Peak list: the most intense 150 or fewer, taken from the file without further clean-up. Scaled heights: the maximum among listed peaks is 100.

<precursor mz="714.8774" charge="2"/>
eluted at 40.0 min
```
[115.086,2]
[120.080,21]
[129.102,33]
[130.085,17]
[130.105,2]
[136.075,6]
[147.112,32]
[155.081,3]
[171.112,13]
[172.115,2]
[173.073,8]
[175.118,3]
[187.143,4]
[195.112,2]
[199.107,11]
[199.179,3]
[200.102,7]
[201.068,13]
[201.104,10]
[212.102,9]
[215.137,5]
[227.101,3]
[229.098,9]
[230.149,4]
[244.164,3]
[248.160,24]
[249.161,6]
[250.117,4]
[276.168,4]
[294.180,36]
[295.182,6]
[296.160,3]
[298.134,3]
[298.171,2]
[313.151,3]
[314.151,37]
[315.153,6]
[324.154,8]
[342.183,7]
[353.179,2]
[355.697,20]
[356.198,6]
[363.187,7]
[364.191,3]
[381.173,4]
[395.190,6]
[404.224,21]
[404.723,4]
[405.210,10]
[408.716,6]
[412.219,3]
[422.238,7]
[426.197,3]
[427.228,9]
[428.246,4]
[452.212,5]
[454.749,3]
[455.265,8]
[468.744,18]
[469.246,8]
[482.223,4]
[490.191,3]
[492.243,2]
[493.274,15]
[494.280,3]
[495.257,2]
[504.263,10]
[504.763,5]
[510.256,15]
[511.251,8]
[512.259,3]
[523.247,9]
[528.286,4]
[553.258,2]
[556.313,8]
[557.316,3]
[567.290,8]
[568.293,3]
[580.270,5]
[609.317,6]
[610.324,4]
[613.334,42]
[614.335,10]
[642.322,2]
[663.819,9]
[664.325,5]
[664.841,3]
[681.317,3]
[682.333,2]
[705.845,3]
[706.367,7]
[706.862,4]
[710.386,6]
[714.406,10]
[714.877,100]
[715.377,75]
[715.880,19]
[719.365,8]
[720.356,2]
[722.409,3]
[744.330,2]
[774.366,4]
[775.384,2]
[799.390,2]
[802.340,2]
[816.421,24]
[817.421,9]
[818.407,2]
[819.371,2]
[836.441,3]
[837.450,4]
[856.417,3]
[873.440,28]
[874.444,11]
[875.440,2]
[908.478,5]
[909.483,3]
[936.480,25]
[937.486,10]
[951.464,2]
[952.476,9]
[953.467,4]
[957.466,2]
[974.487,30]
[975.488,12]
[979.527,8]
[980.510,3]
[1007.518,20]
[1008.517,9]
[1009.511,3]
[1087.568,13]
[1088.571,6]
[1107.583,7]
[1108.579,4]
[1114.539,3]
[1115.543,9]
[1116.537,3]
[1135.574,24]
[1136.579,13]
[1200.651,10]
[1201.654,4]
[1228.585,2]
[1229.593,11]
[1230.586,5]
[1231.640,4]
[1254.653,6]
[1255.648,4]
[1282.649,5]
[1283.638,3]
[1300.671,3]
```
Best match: not identified
Measured neutral mass: 1427.740 Da

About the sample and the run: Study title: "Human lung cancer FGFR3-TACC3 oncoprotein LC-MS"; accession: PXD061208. Sample from Homo sapiens. Experimental condition: strain: A549; material: cell lysate immunoprecipitate; extract: anti-FLAG immunoprecipitation. The digest was prepared with trypsin. Data were collected with HCD fragmentation on Orbitrap Exploris 480.